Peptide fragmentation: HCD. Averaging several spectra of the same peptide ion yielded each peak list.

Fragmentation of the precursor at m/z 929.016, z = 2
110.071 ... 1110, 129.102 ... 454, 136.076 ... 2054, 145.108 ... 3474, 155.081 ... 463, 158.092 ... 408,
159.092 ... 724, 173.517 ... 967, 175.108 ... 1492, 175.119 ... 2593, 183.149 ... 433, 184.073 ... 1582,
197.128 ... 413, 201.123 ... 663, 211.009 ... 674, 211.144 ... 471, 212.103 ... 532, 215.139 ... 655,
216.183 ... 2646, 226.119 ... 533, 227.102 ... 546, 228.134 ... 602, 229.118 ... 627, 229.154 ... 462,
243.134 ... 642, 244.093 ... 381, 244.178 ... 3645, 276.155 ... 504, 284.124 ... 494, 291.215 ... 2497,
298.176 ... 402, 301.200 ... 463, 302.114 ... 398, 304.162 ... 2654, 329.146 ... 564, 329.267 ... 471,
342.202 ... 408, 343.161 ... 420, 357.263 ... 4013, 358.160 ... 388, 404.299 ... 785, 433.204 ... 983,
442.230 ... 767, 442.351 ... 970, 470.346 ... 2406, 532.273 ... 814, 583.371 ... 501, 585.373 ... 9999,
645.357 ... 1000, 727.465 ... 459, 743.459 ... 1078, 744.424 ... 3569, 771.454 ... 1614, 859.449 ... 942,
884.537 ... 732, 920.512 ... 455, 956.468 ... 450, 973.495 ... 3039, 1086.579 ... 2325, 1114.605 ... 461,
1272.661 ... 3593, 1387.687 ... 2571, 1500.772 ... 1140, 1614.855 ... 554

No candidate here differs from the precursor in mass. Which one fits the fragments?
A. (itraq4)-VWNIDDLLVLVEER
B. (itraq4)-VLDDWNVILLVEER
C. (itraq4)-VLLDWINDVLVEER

Candidate C. Series b and y, matched ions: 7 for A, 8 for B and 18 for C.

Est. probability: 99%
Assignments: tag ion = 145.108, y1-NH3 = 158.092, imm. W = 159.092, y1 = 175.119, internal LD-CO = 201.123, a1 = 216.183, internal IN = 228.134, internal LD = 229.118, b1 = 244.178, internal DW = 302.114, y2 = 304.162, internal NDV = 329.146, a2 = 329.267, internal LLD = 342.202, internal IND = 343.161, b2 = 357.263, internal VEE = 358.160, y3 = 433.204, internal INDV = 442.230, a3 = 442.351, b3 = 470.346, y4 = 532.273, b4 = 585.373, y5 = 645.357, a5 = 743.459, y6 = 744.424, b5 = 771.454, y7 = 859.449, b6 = 884.537, y8-NH3 = 956.468, y8 = 973.495, y9 = 1086.579, y10 = 1272.661, y11 = 1387.687, y12 = 1500.772